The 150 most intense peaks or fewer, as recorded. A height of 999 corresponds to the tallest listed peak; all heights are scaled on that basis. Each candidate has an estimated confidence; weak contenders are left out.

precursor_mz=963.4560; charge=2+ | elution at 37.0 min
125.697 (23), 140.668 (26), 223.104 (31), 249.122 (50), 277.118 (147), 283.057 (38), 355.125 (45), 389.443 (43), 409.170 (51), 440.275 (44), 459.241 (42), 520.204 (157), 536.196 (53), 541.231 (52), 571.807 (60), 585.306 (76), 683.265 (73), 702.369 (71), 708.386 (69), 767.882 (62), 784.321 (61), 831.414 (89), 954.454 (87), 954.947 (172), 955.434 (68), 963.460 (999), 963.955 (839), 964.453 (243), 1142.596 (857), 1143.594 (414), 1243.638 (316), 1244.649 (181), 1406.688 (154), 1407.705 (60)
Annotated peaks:
249.122 → a2+
277.118 → b2+
440.275 → y3+
520.204 → b4+
536.196 → int. EDQY
571.807 → y9++
683.265 → b5+
702.369 → y5+
767.882 → y12++
784.321 → b6+
831.414 → y6+
954.454 → precursor-H2O++
954.947 → precursor-NH3++
963.460 → precursor++
963.955 → precursor++ M+1
964.453 → precursor++ M+2
1142.596 → y9+
1143.594 → y9+ M+1
1243.638 → y10+
1244.649 → y10+ M+1
1406.688 → y11+
Best candidate: FEDQYTPTIEDFHRK - 0.99
Elemental formula: C87H124N22O28 | Precursor error: +1.0 ppm | Share of listed intensity explained: 89% | Bond coverage: 8 of 14 | Taxon: Homo sapiens | Observed mass: 1924.897 Da | Residues whose order the peaks leave open: F1-E2, P7-I9, D11-F12, H13-K15

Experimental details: Sample organism: Homo sapiens. Proteolytic enzyme: trypsin. Fragmentation was carried out by HCD.